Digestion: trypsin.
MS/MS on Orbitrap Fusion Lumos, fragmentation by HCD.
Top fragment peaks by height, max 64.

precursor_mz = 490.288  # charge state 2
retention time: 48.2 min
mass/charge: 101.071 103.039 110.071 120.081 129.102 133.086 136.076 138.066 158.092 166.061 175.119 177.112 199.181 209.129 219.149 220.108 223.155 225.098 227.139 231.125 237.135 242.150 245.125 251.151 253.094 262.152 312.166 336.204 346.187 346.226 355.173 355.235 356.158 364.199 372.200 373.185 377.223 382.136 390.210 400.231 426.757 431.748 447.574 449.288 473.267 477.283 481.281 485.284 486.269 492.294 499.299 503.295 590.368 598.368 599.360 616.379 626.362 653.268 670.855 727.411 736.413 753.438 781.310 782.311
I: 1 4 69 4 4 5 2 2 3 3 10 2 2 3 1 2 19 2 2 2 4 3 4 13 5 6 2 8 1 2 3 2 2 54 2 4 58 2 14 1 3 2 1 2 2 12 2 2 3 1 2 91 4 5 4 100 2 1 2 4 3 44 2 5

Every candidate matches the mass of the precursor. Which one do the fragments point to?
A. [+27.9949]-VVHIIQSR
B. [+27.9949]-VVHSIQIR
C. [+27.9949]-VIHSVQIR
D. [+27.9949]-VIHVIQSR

The answer is A. Matches among the b and y ions: 12 for A, 7 for B, 2 for C and 7 for D.

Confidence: 90%
Interpreted peaks: 175.119: y1, 262.152: y2, 390.210: y3, 503.295: y4, 616.379: y5, 753.438: y6, 377.223: y6++, 426.757: y7++, 227.139: b2, 364.199: b3, 477.283: b4, 590.368: b5, 158.092: y1-NH3, 245.125: y2-NH3, 372.200: y3-H2O, 373.185: y3-NH3, 485.284: y4-H2O, 486.269: y4-NH3, 598.368: y5-H2O, 736.413: y6-NH3, 209.129: b2-H2O, 346.187: b3-H2O, 336.204: a3, 449.288: a4, 481.281: precursor-H2O++, 223.155: int HI-CO, 237.135: int VH, 242.150: int IQ, 251.151: int HI, 355.235: int IIQ, 492.294: int HIIQ, 101.071: imm. Q, 110.071: imm. H